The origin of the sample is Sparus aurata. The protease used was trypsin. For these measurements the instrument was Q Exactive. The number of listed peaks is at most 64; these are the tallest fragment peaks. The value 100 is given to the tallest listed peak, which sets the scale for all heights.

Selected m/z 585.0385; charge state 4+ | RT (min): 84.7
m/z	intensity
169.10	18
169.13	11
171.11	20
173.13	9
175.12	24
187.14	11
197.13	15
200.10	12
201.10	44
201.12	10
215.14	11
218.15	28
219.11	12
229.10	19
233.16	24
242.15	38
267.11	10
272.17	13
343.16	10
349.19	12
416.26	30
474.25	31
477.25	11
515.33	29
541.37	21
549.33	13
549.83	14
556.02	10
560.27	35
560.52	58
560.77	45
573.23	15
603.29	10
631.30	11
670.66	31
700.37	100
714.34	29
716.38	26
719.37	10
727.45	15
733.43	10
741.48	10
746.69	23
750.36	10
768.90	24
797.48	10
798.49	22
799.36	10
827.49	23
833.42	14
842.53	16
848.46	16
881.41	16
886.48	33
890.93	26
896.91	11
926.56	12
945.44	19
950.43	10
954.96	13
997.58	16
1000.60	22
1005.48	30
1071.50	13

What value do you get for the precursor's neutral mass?
2336.125 Da, obtained as 4 × (m/z − 1.00728).

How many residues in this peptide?
It contains 20 residues.

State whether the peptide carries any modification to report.
None.

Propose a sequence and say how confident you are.
VPMTQDEHPRPQTTLEQMAK
Estimated probability: 0.99

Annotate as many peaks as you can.
700.37	y12++
560.52	y19++++ M+1
560.77	y19++++ M+2
560.27	y19++++
670.66	y17+++
1005.48	y17++
714.34	y18+++
218.15	y2
890.93	y15++
768.90	y13++
746.69	y19+++
573.23	int(PMTQD)
197.13	b2
833.42	y14++
954.96	y16++
349.19	y3
477.25	y4
169.13	a2
201.12	y2-NH3
750.36	b13-H2O++
719.37	y6
Likely interfering peptide: APSATSIPAILK/2 at m/z 584.85, with b2 169.10, y5 541.37, y7 741.48, y8 842.53, y10 1000.60